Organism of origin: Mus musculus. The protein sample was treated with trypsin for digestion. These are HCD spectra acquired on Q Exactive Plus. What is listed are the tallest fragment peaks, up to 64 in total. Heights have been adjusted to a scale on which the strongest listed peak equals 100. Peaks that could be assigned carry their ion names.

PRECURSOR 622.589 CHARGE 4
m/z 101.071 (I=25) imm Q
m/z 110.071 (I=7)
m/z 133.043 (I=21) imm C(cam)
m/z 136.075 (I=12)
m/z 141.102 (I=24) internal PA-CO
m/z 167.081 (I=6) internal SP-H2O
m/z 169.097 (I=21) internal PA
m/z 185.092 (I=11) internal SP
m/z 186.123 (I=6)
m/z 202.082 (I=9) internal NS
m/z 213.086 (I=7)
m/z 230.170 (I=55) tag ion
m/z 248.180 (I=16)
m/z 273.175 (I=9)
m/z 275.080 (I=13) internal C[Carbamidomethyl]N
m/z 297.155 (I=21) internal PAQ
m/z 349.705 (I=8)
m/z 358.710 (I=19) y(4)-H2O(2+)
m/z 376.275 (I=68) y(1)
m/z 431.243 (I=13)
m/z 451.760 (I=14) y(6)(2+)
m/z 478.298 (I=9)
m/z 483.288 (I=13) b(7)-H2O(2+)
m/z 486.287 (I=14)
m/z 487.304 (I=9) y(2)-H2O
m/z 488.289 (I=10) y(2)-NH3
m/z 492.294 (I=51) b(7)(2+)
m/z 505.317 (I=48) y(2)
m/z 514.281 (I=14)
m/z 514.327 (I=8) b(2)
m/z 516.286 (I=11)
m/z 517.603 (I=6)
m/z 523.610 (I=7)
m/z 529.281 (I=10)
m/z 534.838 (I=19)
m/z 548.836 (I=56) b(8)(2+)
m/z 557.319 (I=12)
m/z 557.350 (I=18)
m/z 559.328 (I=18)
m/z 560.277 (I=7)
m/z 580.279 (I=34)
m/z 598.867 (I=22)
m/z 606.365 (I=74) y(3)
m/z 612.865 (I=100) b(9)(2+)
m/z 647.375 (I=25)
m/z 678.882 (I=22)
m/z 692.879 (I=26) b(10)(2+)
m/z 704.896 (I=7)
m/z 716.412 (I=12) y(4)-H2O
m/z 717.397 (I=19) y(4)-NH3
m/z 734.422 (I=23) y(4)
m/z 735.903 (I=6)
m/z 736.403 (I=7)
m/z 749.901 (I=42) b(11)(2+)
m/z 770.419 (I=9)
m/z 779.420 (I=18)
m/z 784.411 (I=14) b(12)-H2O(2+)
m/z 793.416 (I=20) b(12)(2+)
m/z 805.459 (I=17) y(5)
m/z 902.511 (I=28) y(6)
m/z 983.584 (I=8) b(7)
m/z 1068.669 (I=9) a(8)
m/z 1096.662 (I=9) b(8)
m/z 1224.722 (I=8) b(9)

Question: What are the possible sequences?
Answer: [TMT6plex]-QRPLTASLQC[Carbamidomethyl]NSPAQTEK[TMT6plex] (prob. 99%)

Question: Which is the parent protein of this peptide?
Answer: CGG triplet repeat-binding protein 1 (Cggbp1, Q8BHG9), residues 83 to 100.